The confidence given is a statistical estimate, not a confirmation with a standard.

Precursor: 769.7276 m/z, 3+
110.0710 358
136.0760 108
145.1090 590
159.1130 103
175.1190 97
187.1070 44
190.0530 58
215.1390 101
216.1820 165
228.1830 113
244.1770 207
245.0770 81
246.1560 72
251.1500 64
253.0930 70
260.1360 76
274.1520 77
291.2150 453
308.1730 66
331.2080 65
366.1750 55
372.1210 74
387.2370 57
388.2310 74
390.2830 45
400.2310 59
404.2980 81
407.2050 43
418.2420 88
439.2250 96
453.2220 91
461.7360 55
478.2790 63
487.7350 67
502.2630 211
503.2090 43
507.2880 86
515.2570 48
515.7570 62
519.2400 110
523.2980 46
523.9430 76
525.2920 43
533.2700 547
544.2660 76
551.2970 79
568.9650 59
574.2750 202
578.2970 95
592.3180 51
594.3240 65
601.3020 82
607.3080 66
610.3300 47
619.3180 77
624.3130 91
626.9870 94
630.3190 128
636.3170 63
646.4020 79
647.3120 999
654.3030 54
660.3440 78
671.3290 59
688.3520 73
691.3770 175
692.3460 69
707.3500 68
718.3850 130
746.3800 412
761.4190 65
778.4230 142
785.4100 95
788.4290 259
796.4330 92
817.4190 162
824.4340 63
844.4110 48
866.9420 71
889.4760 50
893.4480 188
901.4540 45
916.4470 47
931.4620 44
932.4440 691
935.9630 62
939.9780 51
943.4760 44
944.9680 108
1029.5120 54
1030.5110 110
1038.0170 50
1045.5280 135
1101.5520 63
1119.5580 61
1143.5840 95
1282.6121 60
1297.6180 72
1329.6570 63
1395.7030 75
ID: [iTRAQ4plex]-VSSDNVADLHDK[iTRAQ4plex]YSSVSVP 0.99
PTMs: an iTRAQ 4-plex tag on the N-terminus and an iTRAQ 4-plex tag on K12; Monoisotopic mass: 2306.1634 Da; Error: -1.0 ppm; Taxon: Mus musculus; Observed mass: 2306.161 Da
Peak assignments:
| m/z | ion |
|---|---|
| 110.0710 | imm(H) |
| 136.0760 | imm(Y) |
| 145.1090 | tag ion |
| 215.1390 | y2 |
| 216.1820 | a1 |
| 244.1770 | b1 |
| 331.2080 | b2 |
| 366.1750 | internal-DLH |
| 400.2310 | b3-H2O |
| 418.2420 | b3 |
| 515.2570 | b4-H2O |
| 523.2980 | internal-K[iTRAQ4plex]YS |
| 525.2920 | internal-HDK[iTRAQ4plex] |
| 533.2700 | b4 |
| 551.2970 | internal-DK[iTRAQ4plex]Y |
| 610.3300 | internal-K[iTRAQ4plex]YSS |
| 619.3180 | a5 |
| 647.3120 | b5 |
| 688.3520 | internal-HDK[iTRAQ4plex]Y |
| 718.3850 | a6 |
| 746.3800 | b6 |
| 785.4100 | b12++ |
| 817.4190 | b7 |
| 866.9420 | b13++ |
| 901.4540 | b14-H2O++ |
| 932.4440 | b8 |
| 944.9680 | b15-H2O++ |
| 1038.0170 | b17-H2O++ |
| 1045.5280 | b9 |
| 1297.6180 | b11 |

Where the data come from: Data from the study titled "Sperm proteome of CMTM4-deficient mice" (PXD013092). The sample originates from Mus musculus. The sample: material: sperm; itraq mix: Cmtm4 knockout and wild type. enzyme=trypsin. Spectra from Q Exactive.